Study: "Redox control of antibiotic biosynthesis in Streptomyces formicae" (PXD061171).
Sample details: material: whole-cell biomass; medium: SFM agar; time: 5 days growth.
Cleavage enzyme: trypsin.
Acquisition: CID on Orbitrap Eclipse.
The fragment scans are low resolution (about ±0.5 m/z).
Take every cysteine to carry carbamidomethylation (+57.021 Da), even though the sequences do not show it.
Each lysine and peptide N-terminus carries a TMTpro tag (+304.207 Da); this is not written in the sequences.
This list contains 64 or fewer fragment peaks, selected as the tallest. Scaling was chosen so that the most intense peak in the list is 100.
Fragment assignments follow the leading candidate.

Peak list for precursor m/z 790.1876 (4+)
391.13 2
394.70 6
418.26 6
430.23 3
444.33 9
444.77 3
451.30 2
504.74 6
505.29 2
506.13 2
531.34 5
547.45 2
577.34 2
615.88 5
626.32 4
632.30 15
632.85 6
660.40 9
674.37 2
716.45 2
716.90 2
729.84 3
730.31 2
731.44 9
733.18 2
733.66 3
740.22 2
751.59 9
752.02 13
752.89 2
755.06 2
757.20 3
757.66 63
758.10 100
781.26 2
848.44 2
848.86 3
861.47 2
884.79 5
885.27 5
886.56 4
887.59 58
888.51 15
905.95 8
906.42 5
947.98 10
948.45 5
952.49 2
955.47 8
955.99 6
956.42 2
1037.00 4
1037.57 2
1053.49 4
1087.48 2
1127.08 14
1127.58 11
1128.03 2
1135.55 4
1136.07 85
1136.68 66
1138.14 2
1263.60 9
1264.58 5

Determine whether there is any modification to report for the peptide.
Negative.

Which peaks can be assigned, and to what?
[(391.13, "y3"), (418.26, "b1"), (444.33, "b6++"), (531.34, "b2"), (577.34, "y5"), (632.30, "y11++"), (660.40, "b3"), (731.44, "b4"), (752.02, "y17-H2O+++ or y17-NH3+++"), (758.10, "y17+++"), (848.44, "y12++"), (887.59, "b6"), (888.51, "b6 iso1"), (905.95, "y13++"), (947.98, "b12++"), (955.47, "y14++"), (1037.00, "y15++"), (1053.49, "y9"), (1127.08, "y17-H2O++"), (1136.07, "y17++"), (1263.60, "y11"), (1264.58, "y11 iso1")]

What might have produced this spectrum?
- LLEAGVPTYVDKPIAYELADSER | confident

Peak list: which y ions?
y3, y5, y9, y11, y12, y13, y14, y15 and y17.

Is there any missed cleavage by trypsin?
It has none.